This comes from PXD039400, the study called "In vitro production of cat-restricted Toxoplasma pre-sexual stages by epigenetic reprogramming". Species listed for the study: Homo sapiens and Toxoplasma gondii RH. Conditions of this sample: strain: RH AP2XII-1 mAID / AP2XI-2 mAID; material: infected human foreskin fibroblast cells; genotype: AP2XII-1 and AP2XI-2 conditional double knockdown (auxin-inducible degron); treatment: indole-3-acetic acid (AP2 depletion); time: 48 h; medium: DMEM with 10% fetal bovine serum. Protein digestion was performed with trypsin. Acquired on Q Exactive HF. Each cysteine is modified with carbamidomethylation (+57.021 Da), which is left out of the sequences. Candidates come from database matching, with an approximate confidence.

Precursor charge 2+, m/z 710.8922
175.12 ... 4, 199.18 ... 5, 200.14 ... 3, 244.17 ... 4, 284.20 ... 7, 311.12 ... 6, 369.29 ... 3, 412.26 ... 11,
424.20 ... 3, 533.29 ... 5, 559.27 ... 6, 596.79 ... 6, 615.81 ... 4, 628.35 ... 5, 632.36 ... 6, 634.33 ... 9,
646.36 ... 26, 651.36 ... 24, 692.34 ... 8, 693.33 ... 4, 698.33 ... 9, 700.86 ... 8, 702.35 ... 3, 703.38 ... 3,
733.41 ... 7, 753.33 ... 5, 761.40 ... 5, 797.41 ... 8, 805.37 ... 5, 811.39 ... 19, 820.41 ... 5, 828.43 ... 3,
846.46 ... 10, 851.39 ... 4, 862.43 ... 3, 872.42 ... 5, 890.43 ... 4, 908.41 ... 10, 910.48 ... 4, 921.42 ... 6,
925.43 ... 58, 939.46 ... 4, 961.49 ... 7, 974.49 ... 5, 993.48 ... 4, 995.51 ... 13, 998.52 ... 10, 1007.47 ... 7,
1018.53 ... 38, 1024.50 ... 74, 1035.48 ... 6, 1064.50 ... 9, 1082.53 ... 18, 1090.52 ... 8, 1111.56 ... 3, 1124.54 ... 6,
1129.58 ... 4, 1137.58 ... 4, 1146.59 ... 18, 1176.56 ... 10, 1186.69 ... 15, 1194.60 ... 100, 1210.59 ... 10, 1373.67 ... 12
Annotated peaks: y1 +R at 175.12; y5 at 651.36; y6 +C at 811.39; y7 +N at 925.43; y8 +V at 1024.50; y9 +I at 1137.58; y10 +G at 1194.60; b3 +LIG at 284.20; y5-NH3 at 634.33; y7-NH3 at 908.41; y8-NH3 at 1007.47; a2 at 199.18
Shortlist: {"LIGIVNCPELHR": "very strong"}
Modifications: only the fixed ones; Chemical formula: C62H105N19O17S; Calculated monoisotopic mass: 1419.7657 Da; Share of listed intensity explained: 45%; Bonds covered: 7 of 11; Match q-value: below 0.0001; Protein: HEAT repeat-containing protein (BN1205_037700, A0A0F7V611); Species: Toxoplasma gondii; Neutral mass: 1419.770 Da; Order not shown by the fragments: P8-H11
Further peaks fit a co-eluting peptide: QVAEAYEVLSDAK/2 at m/z 711.86, with y5 at 533.29; y6 at 632.36; y7 at 761.40; b8 at 890.43; y9 at 995.51